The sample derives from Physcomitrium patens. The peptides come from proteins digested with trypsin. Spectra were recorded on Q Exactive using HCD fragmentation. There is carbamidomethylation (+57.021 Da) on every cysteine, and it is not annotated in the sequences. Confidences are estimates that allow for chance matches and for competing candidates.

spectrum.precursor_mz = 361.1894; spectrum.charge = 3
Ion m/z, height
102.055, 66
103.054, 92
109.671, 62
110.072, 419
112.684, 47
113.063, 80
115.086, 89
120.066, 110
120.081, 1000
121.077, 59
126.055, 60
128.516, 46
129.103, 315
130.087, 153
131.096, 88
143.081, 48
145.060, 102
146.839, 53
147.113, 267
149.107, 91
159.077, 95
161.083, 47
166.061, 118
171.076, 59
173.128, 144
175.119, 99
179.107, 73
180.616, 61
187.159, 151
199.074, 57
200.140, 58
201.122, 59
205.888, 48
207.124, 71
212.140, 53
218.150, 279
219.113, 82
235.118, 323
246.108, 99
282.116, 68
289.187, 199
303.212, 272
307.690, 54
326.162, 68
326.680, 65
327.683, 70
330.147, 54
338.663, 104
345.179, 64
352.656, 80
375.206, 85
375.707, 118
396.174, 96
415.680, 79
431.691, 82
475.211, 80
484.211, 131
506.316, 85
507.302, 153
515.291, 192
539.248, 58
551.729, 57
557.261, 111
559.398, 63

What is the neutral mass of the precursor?
The value is 1080.546 Da, the product of (m/z − 1.00728) and 3.

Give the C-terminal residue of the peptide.
K (lysine).

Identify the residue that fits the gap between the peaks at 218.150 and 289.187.
A residue mass of 71.037, that of alanine (A), matches the observed gap of 71.037.

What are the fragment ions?
102.06  imm(E)
120.08  imm(F)
129.10  y1-H2O
130.09  y1-NH3
147.11  y1
180.62  y4 2+
200.14  y2-H2O
201.12  y2-NH3
218.15  y2
289.19  y3
345.18  b3
557.26  b5-H2O

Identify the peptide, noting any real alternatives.
* KSEETFAAAK: confident, 99%